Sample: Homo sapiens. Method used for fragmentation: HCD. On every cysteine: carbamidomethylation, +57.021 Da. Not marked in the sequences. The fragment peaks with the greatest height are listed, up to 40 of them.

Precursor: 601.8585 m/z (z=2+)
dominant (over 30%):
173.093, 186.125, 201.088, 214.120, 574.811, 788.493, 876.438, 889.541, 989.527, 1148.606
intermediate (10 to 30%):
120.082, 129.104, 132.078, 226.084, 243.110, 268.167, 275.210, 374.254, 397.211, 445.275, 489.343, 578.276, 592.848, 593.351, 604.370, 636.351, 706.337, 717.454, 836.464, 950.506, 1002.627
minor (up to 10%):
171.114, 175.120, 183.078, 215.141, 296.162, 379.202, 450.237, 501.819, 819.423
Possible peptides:
#1 EAITALDTLKK: 99%
Modified residues: none; Elemental formula: C53H95N13O18; Monoisotopic mass: 1201.6918 Da; Error: +8.8 ppm; Matched intensity: 48%; Bond coverage: 7 of 10; Protein: Tigger transposable element-derived protein 4 (TIGD4, Q8IY51); Residues: 474-484; Organism: Homo sapiens; Order not fixed by the main ion series: E1-A2, T8-L9
Peak identities:
y8 889.541
y7 788.493
b2 201.088
a2 173.093
y6 717.454
y9 1002.627
prec-H2O²⁺ iso1 593.351
y5 604.370
b4-H2O 397.211
y1-H2O 129.104
prec-H2O²⁺ 592.848
y8²⁺ 445.275
y2 275.210
y4 489.343
b2-H2O 183.078
int IT 215.141
y9²⁺ 501.819
b3-H2O 296.162